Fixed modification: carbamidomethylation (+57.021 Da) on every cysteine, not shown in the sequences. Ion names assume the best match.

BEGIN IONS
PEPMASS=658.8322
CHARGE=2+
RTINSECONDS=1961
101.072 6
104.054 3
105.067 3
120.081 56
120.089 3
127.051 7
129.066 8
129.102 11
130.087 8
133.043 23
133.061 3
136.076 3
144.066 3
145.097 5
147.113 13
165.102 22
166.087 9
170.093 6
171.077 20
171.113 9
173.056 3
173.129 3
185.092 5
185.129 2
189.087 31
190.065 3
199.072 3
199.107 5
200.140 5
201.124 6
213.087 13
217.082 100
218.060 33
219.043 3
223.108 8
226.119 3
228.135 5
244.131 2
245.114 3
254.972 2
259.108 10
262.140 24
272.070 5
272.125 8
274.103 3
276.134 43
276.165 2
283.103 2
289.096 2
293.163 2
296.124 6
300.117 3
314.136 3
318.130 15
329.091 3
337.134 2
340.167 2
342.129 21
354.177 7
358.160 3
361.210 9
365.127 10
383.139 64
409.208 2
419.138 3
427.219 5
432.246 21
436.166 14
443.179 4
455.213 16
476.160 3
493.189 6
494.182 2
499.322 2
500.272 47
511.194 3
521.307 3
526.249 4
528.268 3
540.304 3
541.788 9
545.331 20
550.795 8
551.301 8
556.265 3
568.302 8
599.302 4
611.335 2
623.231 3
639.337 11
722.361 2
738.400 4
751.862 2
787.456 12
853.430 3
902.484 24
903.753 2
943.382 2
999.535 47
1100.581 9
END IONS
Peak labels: y1 +K 147.113, y2 +D 262.140, y3 +V 361.210, y4 +A 432.246, y5 +I 545.331, y7 +EI 787.456, y8 +N[+0.9840] 902.484, y9 +P 999.535, y9++ 500.272, y10 +T 1100.581, y10++ 550.795, b2 +TD 217.082, b3 +T 318.130, y1-H2O 129.102, y1-NH3 130.087, y2-H2O 244.131, y2-NH3 245.114, y10-H2O++ 541.788, y11-H2O++ 599.302, b2-H2O 199.072, b3-H2O 300.117, a2 189.087, internal DTP-H2O 296.124, internal DTP 314.136, internal PN[+0.9840]E 342.129, internal N[+0.9840]EI 358.160, internal TPN[+0.9840]E 443.179, internal PN[+0.9840]EI 455.213, internal PN[+0.9840]EII 568.302, internal PN[+0.9840]EIIA 639.337, y10++ M+1 551.301
Peptide candidates:
1. TDTPN[+0.9840]EIIAVDK - very strong
Chemical formula: C56H93N13O23; Precursor mass error: -0.7 ppm; Share of listed intensity explained: 48%; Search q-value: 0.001; Neutral mass: 1315.650 Da

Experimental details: The digesting enzyme was trypsin. Instrument: Q Exactive HF, HCD.